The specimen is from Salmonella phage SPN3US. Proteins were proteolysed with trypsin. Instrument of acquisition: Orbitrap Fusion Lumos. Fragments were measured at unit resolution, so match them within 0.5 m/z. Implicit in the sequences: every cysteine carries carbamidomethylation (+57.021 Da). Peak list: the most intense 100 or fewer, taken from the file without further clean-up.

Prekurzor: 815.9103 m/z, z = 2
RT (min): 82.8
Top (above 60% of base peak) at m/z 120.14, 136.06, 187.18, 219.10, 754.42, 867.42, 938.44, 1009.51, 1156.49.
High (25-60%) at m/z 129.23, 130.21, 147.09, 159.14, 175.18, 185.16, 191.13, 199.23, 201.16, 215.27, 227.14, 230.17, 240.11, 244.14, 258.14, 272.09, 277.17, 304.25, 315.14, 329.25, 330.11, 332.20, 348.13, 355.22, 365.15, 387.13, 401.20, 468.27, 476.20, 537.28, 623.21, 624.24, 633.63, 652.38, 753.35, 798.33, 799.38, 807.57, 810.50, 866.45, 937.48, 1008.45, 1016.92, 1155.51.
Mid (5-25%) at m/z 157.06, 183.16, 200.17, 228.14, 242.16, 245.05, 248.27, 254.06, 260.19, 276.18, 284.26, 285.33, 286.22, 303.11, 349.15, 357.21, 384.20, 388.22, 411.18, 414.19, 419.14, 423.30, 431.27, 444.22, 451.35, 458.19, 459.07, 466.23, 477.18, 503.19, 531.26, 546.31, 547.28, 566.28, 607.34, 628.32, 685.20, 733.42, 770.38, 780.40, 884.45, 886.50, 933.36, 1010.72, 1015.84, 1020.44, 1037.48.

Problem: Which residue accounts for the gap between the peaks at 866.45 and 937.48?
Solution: They sit 71.03 apart, and that matches alanine (A) (residue mass 71.04).

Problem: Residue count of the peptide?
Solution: Its length is 14 residues.

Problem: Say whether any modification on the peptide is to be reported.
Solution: Negative.

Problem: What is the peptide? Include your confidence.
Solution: {"FAEQFAALTDNYLK": "very high"}

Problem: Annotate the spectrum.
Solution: 136.06 (imm Y) | 147.09 (y1) | 191.13 (a2) | 219.10 (b2) | 242.16 (y2-H2O) | 260.19 (y2) | 348.13 (b3) | 423.30 (y3) | 458.19 (b4-H2O) | 476.20 (b4) | 537.28 (y4) | 623.21 (b5) | 652.38 (y5) | 753.35 (y6) | 866.45 (y7) | 937.48 (y8) | 1008.45 (y9) | 1155.51 (y10)

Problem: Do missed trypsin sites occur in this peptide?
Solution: There are none.